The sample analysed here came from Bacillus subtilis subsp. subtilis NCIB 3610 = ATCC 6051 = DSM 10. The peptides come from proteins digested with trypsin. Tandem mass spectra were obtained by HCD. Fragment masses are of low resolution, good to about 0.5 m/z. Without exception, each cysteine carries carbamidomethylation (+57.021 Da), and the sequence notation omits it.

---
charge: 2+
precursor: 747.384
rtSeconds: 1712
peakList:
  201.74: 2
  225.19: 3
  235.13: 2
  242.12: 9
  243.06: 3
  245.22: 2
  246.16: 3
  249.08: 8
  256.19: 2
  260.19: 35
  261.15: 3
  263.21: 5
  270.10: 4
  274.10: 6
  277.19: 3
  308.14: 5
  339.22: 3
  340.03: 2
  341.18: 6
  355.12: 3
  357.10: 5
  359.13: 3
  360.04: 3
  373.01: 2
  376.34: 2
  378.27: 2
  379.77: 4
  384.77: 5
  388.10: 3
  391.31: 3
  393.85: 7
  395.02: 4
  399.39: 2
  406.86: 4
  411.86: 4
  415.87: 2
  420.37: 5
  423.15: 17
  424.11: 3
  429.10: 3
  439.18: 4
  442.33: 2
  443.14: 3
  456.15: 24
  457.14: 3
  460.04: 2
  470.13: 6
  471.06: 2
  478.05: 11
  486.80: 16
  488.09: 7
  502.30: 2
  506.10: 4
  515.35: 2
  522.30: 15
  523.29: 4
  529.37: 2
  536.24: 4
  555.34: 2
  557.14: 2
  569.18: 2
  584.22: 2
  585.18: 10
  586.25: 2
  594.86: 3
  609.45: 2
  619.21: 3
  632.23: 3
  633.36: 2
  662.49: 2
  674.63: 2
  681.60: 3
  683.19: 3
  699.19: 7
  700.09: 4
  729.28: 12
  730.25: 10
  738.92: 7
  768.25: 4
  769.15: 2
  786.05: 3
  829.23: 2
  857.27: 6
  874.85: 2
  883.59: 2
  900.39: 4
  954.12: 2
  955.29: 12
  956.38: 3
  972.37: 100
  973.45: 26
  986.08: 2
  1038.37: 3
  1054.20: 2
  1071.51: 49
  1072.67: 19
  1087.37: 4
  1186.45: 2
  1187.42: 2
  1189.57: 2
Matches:
  RLADENSADVYLK (confidence 99%)
Modifications: none | Elemental formula: C64H104N18O23 | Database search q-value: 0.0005 | Protein: Cysteine synthase (cysK, P37887) | Organism: Bacillus subtilis | Peptide ends: one end was not made by the enzyme
Fragment assignments: a2 or y2-H2O = 242.12; y2 = 260.19; b2 = 270.10; b3 = 341.18; y3 = 423.15; y3 isotope = 424.11; b4-NH3 = 439.18; b4 = 456.15; b4 isotope = 457.14; b9²⁺ = 486.80; y4 = 522.30; y4 isotope = 523.29; b5 = 585.18; b5 isotope = 586.25; b6 = 699.19; b6 isotope = 700.09; b7-H2O = 768.25; b7-H2O isotope = 769.15; b8 = 857.27; b9-NH3 = 955.29; b9-NH3 isotope = 956.38; b9 = 972.37; b9 isotope = 973.45; y9 = 1038.37; b10 = 1071.51; b10 isotope = 1072.67